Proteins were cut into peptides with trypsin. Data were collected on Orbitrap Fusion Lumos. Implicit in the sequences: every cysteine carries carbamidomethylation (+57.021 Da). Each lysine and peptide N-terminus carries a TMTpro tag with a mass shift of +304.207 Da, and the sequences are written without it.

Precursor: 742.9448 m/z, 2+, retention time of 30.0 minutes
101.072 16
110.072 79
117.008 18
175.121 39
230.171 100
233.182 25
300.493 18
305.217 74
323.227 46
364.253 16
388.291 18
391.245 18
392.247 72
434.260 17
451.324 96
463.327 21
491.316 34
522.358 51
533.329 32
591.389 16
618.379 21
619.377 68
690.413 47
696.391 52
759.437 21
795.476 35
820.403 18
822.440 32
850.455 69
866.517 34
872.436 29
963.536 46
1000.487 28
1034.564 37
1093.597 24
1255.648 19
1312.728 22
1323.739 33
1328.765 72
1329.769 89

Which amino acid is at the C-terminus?
It is lysine (K).

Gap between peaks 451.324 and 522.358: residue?
A residue mass of 71.037, that of alanine (A), matches the observed gap of 71.034.

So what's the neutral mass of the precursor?
Neutral mass: 1483.875 Da; formula: (m/z − 1.00728) × 2.

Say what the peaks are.
451.324 y1 +K; 522.358 y2 +A; 795.476 y4 +CL; 866.517 y5 +A; 392.247 b1 +S; 491.316 b2 +V; 619.377 b3 +Q; 690.413 b4 +A; 850.455 b5 +C; 963.536 b6 +L; 1034.564 b7 +A; 364.253 a1; 463.327 a2; 591.389 a3; 101.072 imm Q; 305.217 tag ion

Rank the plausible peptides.
SVQACLAK - 99%

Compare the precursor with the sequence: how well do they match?
The m/z should be 742.9412 in theory, so the error is +4.9 ppm.

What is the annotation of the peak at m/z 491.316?
The identity of the m/z 491.316 peak is b2: the first 2 residues (SV), charge 1+.

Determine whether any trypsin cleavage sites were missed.
Missed sites: 0.